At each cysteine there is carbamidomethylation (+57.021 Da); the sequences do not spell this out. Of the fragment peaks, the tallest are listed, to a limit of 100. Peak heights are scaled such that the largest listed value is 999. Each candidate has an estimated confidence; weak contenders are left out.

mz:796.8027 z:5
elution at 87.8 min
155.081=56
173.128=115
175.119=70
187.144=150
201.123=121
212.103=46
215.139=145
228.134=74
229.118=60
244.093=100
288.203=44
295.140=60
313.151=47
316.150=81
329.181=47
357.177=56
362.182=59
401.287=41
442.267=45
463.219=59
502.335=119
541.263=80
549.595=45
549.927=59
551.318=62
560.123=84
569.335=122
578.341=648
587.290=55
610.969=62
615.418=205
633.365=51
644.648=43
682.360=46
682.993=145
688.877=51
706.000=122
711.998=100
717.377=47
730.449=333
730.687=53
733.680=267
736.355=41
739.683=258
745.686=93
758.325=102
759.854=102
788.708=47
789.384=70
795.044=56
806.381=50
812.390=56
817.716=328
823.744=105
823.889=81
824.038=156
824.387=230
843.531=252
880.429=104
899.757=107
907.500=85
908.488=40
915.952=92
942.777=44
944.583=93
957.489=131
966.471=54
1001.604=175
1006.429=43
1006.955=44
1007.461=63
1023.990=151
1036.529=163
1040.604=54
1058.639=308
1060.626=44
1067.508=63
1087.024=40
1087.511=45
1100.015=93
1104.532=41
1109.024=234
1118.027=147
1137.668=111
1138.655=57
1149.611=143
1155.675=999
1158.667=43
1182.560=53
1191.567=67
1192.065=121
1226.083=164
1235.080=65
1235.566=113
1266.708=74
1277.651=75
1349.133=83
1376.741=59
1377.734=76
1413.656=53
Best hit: ALFCHEPCRPLHQLATDSTFSLDQPGGTLDLTLIR, probability 99%
Modified residues: only the fixed ones
Formula: C174H275N49O54S2
Calculated mass: 3978.9720 Da
Precursor mass error: +1.3 ppm
Backbone bonds with an ion: 22 of 34
Protein: Transcription intermediary factor 1-beta (TRIM28, Q13263)
Protein's organism: Homo sapiens
Order not fixed by the main ion series: A1-E6, P7-H12, L22-D23, P25-G26
Matched peaks: 155.081 is internal PG | 173.128 is internal SL-CO | 175.119 is y1 | 187.144 is internal TL-CO | 201.123 is internal SL | 212.103 is internal PGG | 215.139 is internal TL | 229.118 is internal LD | 244.093 is internal DQ | 288.203 is y2 | 313.151 is internal PGGT | 316.150 is internal SLD | 329.181 is internal GGTL | 357.177 is internal LDQ | 401.287 is y3 | 463.219 is internal FSLD | 502.335 is y4 | 541.263 is internal PGGTLD | 549.595 is b13^3 | 549.927 is b13^3 isotope | 569.335 is y11-H2O^2 | 578.341 is y11^2 | 587.290 is b14^3 | 610.969 is b15^3 | 615.418 is y5 | 633.365 is y12-H2O^2 | 644.648 is b16^3 | 682.993 is b17^3 | 711.998 is b18^3 | 730.449 is y6 | 745.686 is b19^3 | 758.325 is b6 | 759.854 is b12^2 | 823.889 is b13^2 | 843.531 is y7 | 880.429 is b14^2 | 899.757 is b23^3 | 915.952 is b15^2 | 944.583 is y8 | 966.471 is b16^2 | 1001.604 is y9 | 1023.990 is b17^2 | 1040.604 is y10-H2O | 1067.508 is b18^2 | 1109.024 is b19-H2O^2 | 1118.027 is b19^2 | 1137.668 is y11-H2O | 1138.655 is y11-NH3 | 1155.675 is y11 | 1182.560 is b20-H2O^2 | 1191.567 is b20^2 | 1192.065 is b20^2 isotope | 1226.083 is b21-H2O^2 | 1235.080 is b21^2 | 1266.708 is y12-NH3 | 1349.133 is b23^2

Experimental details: Species of origin: Homo sapiens. Fragmentation method: HCD.